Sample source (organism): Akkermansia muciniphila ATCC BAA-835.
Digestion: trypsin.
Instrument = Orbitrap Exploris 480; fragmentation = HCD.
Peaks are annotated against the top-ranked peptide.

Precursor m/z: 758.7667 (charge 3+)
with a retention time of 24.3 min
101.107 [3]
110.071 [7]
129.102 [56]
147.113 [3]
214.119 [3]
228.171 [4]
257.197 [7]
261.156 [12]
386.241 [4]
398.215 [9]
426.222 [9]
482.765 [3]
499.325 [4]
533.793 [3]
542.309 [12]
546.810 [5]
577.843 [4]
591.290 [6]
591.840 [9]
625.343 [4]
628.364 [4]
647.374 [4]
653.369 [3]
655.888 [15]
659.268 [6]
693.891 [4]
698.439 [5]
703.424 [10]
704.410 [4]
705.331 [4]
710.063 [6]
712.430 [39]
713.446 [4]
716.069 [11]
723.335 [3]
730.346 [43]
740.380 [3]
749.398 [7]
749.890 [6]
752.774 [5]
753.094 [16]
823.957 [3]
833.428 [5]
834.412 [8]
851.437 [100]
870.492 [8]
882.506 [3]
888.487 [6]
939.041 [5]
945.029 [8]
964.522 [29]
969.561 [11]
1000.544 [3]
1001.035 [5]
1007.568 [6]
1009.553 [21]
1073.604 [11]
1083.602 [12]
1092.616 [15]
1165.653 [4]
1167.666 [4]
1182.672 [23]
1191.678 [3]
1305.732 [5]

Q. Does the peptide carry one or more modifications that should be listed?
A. No modification to report.

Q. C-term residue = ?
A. K = lysine.

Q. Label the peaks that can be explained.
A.
- 147.113: y1 +K
- 261.156: y2 +N
- 398.215: y3 +H
- 625.343: y5 +NL
- 851.437: y7 +PE
- 426.222: y7^2+
- 964.522: y8 +I
- 482.765: y8^2+
- 1092.616: y9 +K
- 546.810: y9^2+
- 1191.678: y10 +V
- 1305.732: y11 +N
- 653.369: y11^2+
- 888.487: y15^2+
- 945.029: y16^2+ +L
- 1009.553: y17^2+ +E
- 1073.604: y18^2+ +K
- 716.069: y18^3+
- 257.197: b2 +KK
- 129.102: b2^2+
- 386.241: b3 +E
- 499.325: b4 +L
- 628.364: b5 +E
- 870.492: b7 +EL
- 969.561: b8 +V
- 1083.602: b9 +N
- 542.309: b9^2+
- 1182.672: b10 +V
- 591.840: b10^2+
- 655.888: b11^2+ +K
- 712.430: b12^2+ +I
- 882.506: b15^2+ +PEN
- 939.041: b16^2+ +L
- 1007.568: b17^2+ +H
- 833.428: y7-H2O
- 834.412: y7-NH3
- 693.891: y12-H2O^2+
- 1000.544: y17-H2O^2+
- 1001.035: y17-NH3^2+
- 740.380: b6-NH3
- 533.793: b9-NH3^2+
- 1165.653: b10-NH3
- 647.374: b11-NH3^2+
- 703.424: b12-H2O^2+
- 101.107: a1
- 753.094: p-NH3^3+
- 214.119: int(VN)
- 228.171: int(VK)
- 591.290: int(PENLH)
- 705.331: int(PENLHN)
- 110.071: imm. H

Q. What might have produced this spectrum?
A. KKELEELVNVKIPENLHNK
Est. probability: 99%
Lower-ranked matches: none in contention